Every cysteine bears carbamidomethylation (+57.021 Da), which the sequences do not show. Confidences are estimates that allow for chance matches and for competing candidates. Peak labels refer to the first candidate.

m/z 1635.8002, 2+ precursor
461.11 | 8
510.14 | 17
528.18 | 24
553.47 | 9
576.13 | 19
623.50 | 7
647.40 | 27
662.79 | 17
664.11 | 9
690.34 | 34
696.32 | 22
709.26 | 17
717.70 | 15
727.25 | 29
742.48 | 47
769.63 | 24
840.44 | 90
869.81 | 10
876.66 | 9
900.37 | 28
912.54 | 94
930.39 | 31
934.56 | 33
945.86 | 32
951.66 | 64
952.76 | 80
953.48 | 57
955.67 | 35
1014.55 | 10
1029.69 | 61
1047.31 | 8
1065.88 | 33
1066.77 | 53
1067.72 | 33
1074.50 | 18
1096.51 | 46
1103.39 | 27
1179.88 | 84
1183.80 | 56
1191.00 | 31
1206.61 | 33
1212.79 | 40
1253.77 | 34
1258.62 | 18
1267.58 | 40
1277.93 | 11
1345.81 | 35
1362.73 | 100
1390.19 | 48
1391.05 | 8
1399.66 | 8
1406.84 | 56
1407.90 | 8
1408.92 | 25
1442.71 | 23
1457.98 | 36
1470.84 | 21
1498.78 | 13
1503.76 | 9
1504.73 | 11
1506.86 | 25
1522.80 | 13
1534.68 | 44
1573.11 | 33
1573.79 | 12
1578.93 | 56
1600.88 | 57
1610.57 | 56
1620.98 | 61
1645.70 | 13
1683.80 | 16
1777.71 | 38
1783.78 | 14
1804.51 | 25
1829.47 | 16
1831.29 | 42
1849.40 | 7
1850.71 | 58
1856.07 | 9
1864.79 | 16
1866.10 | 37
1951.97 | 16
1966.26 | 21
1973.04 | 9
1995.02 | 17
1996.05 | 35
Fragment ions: 553.47 = y5+, 951.66 = y9+, 1277.93 = y12+, 1406.84 = y13+, 1620.98 = y15+, 1191.00 = y22++, 576.13 = b5+, 1206.61 = b10+, 1864.79 = b16+, 1503.76 = b13-H2O+, 1504.73 = b13-NH3+, 1407.90 = y13+ iso1
Suggested sequence: QYINGEWVESNSNETIEVINPATEEVIGK(+8)
ID confidence: 85%
PTMs: a heavy SILAC label on K29
Chemical formula: C136[13C]6H220N34[15N]2O52
Precursor error: +1.2 ppm
Matched intensity: 12%
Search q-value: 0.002
Source protein: Putative aldehyde dehydrogenase (SAV2122, Q99SD6)
Protein positions: 7-35
Observed mass: 3269.586 Da
Order not shown by the fragments: Q1-G5, E6-W7, V8-S10, N11-E14, T15-I16, V18-N20, P21-E24, E25-K29

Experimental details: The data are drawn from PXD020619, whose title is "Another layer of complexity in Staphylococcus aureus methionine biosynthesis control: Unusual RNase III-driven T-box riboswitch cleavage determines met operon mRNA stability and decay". Sample species: Staphylococcus aureus subsp. aureus str. Newman. enzyme=trypsin. Low-resolution MS/MS; allow 0.5 m/z on fragment masses.